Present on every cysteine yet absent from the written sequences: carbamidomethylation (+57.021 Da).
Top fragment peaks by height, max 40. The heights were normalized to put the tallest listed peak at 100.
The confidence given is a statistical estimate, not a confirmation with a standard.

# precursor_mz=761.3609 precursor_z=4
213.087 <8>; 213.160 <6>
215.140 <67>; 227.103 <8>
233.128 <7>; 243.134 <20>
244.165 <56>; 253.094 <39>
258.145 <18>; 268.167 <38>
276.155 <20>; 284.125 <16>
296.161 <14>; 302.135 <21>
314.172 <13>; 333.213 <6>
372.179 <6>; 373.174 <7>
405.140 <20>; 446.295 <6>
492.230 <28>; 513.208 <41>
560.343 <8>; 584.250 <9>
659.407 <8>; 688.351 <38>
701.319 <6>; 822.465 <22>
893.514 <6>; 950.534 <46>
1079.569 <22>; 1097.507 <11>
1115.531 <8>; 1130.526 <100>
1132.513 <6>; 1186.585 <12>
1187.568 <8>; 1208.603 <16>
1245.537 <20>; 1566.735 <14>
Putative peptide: ITATEALSHEYLAPYHDPTDEPVSEEK
Confidence in the match: possible, 60%
Neutral mass: 3041.414 Da
Peaks accounted for: y2 276.155; y4 492.230; y6 688.351; y10 1130.526; y11 1245.537; b2 215.140; y2-H2O 258.145; b3-H2O 268.167; int(ATE-H2O) 284.125; int(EAL-H2O) 296.161; int(ATE) 302.135; int(EAL) 314.172; int(ATEA) 373.174; int(PYHD) 513.208

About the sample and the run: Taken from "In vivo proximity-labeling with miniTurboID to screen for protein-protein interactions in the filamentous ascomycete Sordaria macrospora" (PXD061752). Sample from Sordaria macrospora. Proteolysis was carried out with trypsin. Spectra from Q Exactive HF. The software merged each recognised isotope cluster into one peak at charge 1.